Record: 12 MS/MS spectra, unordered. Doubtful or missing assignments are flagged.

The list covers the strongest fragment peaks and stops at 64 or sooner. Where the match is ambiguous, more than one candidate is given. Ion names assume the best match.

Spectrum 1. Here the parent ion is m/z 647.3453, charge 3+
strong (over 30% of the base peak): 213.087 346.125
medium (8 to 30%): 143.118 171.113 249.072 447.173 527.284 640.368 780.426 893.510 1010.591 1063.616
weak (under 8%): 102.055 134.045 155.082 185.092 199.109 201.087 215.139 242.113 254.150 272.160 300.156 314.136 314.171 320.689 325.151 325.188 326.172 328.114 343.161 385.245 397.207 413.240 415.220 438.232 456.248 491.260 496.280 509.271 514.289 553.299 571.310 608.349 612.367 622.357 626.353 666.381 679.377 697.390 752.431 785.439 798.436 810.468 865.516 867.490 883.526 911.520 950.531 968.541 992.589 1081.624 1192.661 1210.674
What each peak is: 134.05 y1, 249.07 y2, 346.13 y3, 447.17 y4, 171.11 b2, 325.19 b4, 626.35 b7, 697.39 b8, 810.47 b9, 867.49 b10, 968.54 b11, 1081.62 b12, 328.11 y3-18, 679.38 b8-18, 950.53 b11-18, 1063.62 b12-18, 143.12 a2, 155.08 internal PG, 185.09 internal PD-28, 199.11 internal TP, 201.09 internal AE, 213.09 internal PD, 215.14 internal TI, 242.11 internal PGS, 254.15 internal LGT-18, 272.16 internal LGT, 300.16 internal VAE, 314.14 internal TPD, 314.17 internal AEI, 343.16 internal PGST, 385.25 internal LGTL, 413.24 internal LVAE, 415.22 internal AEIT, 456.25 internal PGSTI, 527.28 internal PGSTIA, 102.06 immonium E
Proposed sequence: VAPGSTIALGTLVAEITPDD [firm, 99%]

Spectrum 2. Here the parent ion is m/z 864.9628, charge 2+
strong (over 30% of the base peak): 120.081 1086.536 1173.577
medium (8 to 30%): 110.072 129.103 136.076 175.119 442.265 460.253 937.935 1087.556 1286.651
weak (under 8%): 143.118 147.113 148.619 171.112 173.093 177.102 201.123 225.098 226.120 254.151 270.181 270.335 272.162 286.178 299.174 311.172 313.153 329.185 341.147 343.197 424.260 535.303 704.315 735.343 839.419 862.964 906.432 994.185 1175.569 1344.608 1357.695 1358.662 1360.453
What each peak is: 175.12 y1, 460.25 y4, 704.32 y6, 1086.54 y10, 1173.58 y11, 1286.65 y12, 1357.70 y13, 270.18 b3, 442.27 b5, 424.26 b5-18, 129.10 a2, 143.12 internal GL-28, 171.11 internal GL, 173.09 internal TA, 201.12 internal LS, 254.15 internal GLT-18, 272.16 internal GLT, 286.18 internal LTA, 343.20 internal GLTA
Proposed sequence: VGLTALSPTALEDTSPR as its M+1 isotope [firm, 99%]

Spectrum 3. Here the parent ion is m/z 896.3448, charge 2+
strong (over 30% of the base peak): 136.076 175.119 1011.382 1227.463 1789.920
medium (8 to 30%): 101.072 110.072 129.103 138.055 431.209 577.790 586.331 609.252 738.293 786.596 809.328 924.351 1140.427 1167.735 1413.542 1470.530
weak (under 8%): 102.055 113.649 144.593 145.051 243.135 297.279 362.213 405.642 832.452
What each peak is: 175.12 y1, 609.25 y4, 738.29 y5, 809.33 y6, 924.35 y7, 1011.38 y8, 1140.43 y9, 1227.46 y10, 1413.54 y12, 1470.53 y13, 431.21 y3-18, 102.06 immonium E, 136.08 immonium Y
Proposed sequence: ASYGGESESDAEC(+57.02)ME(+14.02)R [good, 85%]; other [speculative, 15%]

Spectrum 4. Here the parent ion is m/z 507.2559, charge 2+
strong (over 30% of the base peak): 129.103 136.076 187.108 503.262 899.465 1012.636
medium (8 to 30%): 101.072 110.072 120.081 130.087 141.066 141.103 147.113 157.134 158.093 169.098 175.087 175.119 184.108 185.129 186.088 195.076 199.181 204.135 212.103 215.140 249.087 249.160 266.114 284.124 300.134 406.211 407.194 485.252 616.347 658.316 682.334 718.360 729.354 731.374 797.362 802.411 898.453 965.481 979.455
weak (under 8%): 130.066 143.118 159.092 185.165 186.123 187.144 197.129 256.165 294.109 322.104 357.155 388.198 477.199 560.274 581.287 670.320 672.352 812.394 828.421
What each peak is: 147.11 y1, 204.14 y2, 406.21 y3, 503.26 y4, 616.35 y5, 731.37 y6, 802.41 y7, 899.47 y8, 212.10 b2, 129.10 y1-18, 130.09 y1-17, 186.12 y2-18, 187.11 y2-17, 388.20 y3-18, 485.25 y4-18, 195.08 b2-17, 266.11 b3-17, 184.11 a2, 284.12 internal PAD, 357.16 internal PW(+15.99)G, 159.09 immonium W
Proposed sequence: NPADLPW(+15.99)GK [fair, 75%]; other [speculative, 25%]

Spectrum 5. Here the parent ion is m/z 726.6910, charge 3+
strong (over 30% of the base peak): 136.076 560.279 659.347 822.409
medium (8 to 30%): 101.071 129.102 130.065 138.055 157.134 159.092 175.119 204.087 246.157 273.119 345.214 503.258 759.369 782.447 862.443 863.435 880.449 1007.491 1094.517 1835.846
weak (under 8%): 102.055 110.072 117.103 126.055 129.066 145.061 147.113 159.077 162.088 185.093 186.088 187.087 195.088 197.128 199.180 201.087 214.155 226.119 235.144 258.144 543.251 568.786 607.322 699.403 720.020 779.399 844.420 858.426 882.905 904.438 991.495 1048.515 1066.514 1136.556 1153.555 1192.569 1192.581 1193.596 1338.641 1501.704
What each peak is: 175.12 y1, 863.44 y9, 882.91 y17^2, 1835.85 y18, 102.06 a1
Proposed sequence: Q(+0.98)LVAEEEDASLKGTGSLEGSR as its M+1 isotope [speculative, 35%]; other [fair, 65%]

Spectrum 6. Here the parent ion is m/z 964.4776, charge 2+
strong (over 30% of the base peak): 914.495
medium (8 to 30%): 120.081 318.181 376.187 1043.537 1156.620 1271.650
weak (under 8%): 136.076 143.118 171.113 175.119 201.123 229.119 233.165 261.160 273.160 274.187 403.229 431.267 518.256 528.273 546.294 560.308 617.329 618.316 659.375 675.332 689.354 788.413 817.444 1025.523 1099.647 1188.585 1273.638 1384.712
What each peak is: -
Proposed sequence: no peptide assigned

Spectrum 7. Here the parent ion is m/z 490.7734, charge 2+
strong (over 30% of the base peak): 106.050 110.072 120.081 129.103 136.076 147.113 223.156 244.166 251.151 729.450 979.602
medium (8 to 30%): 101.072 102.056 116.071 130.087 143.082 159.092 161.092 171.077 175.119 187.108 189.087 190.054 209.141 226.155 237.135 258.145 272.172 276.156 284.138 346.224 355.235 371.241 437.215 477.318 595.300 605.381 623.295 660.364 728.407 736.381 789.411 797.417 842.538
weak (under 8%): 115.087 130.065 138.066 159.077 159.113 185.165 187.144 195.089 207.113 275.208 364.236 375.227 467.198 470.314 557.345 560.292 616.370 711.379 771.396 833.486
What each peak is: 147.11 y1, 244.17 y2, 272.17 y4^2, 237.14 b2, 437.22 b4, 623.30 b5, 736.38 b6, 129.10 y1-18, 130.09 y1-17, 226.16 y2-18, 209.14 a2, 595.30 a5, 102.06 immonium E, 110.07 immonium H, 159.09 immonium W
Proposed sequence: HVEAWIPK as its M+1 isotope [firm, 98%]

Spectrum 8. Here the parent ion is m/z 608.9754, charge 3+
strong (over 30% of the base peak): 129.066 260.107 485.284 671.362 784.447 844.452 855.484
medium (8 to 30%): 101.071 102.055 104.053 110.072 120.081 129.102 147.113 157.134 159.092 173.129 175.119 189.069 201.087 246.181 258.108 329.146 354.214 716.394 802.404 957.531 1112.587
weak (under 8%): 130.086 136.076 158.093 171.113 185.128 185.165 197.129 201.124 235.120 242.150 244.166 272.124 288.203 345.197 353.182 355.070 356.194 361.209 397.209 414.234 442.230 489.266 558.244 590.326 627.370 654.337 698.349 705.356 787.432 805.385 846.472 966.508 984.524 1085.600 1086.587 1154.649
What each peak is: -
Proposed sequence: none found

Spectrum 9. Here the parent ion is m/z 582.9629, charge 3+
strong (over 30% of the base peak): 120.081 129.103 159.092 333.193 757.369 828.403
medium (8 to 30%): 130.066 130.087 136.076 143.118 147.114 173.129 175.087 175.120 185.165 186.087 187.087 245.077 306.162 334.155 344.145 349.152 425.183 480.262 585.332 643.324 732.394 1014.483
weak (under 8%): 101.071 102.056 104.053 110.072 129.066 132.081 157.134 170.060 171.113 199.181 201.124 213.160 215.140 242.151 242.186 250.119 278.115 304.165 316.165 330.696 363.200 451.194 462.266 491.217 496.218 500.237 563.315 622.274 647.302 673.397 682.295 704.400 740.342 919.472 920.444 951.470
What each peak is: 147.11 y1, 333.19 y2, 480.26 y3, 643.32 y4, 757.37 y5, 828.40 y6, 1014.48 y7, 242.19 b2, 585.33 b5, 732.39 b6, 129.10 y1-18, 130.09 y1-17, 316.17 y2-17, 740.34 y5-17, 704.40 a6, 186.09 internal AN, 245.08 internal DE, 250.12 internal NY-28, 278.12 internal NY, 306.16 internal FW-28, 334.16 internal FW, 344.15 internal DEV, 349.15 internal ANY, 425.18 internal NYF, 491.22 internal DEVF, 496.22 internal ANYF, 102.06 immonium E, 120.08 immonium F, 136.08 immonium Y, 159.09 immonium W
Proposed sequence: LKDEVFWANYFWK as its M+1 isotope [firm, 99%]

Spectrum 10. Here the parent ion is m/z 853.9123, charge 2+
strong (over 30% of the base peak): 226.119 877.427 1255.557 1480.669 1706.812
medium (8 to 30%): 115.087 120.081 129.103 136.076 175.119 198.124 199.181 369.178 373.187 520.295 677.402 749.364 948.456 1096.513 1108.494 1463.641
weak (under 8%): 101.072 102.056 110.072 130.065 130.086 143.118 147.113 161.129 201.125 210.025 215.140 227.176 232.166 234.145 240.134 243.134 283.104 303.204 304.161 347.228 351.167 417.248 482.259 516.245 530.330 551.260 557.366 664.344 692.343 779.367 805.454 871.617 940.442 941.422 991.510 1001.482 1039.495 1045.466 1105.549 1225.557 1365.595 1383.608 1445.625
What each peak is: 175.12 y1, 520.30 y4, 692.34 y6, 749.36 y7, 877.43 y8, 948.46 y9, 1108.49 y10, 1255.56 y11, 1383.61 y12, 1480.67 y13, 227.18 b2, 1365.60 y12-18, 1463.64 y13-17, 199.18 a2, 198.12 internal PQ-28, 215.14 internal LT, 226.12 internal PQ, 373.19 internal PQF, 101.07 immonium Q, 120.08 immonium F
Proposed sequence: IIPQFC(+57.02)AQGGDLTMR [good, 90%]

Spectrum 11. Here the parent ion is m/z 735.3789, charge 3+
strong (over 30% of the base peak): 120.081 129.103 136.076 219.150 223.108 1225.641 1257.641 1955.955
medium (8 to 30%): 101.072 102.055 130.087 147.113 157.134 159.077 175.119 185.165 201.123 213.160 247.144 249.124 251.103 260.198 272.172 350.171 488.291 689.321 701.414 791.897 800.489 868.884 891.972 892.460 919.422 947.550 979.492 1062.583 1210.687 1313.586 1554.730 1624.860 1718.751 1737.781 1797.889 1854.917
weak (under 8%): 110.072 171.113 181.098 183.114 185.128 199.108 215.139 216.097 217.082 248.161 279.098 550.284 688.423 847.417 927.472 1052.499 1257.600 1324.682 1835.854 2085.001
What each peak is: 147.11 y1, 260.20 y2, 488.29 y4, 701.41 y6, 800.49 y7, 947.55 y8, 1062.58 y9, 1225.64 y10, 791.90 y13^2, 1797.89 y15, 1854.92 y16, 1955.96 y17, 247.14 b2, 129.10 y1-18, 130.09 y1-17, 847.42 y14-17^2, 2085.00 y18-18, 219.15 a2, 159.08 internal TG, 216.10 internal SQ, 249.12 internal FT, 251.10 internal YD-28, 279.10 internal YD, 101.07 immonium Q, 102.06 immonium E, 120.08 immonium F, 136.08 immonium Y
Proposed sequence: VFTGSQEEVYDFVGRPMLK as its M+2 isotope [good, 90%]

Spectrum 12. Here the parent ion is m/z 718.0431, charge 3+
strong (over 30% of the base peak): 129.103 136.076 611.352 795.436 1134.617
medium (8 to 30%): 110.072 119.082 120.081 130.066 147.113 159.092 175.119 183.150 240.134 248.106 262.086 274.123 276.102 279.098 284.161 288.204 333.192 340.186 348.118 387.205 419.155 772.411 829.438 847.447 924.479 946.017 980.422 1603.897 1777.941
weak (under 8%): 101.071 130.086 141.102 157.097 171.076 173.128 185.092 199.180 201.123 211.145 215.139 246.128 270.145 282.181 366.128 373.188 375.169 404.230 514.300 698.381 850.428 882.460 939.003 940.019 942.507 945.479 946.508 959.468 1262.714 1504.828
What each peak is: 175.12 y1, 288.20 y2, 514.30 y4, 611.35 y5, 698.38 y6, 795.44 y7, 924.48 y8, 1134.62 y10, 1262.71 y11, 1504.83 y13, 1603.90 y14, 1777.94 y15, 946.02 y16^2, 262.09 b2, 375.17 b3, 157.10 internal PS-28, 183.15 internal PI-28, 185.09 internal PS, 211.15 internal PI, 246.13 internal C(+57.02)L-28, 274.12 internal C(+57.02)L, 340.19 internal PIE, 387.21 internal LC(+71.04)V
Proposed sequence: TC(+57.02)LC(+71.04)VLEKPIEPSPPEIR [good, 90%]

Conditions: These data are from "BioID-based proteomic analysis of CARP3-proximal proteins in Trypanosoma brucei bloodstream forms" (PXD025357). The biological source of the sample is Trypanosoma brucei. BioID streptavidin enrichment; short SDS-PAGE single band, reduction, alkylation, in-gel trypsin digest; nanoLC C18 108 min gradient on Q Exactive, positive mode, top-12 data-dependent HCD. The digestion used trypsin. Instrument: Q Exactive. Note that fragments of known charge are reported as if singly charged.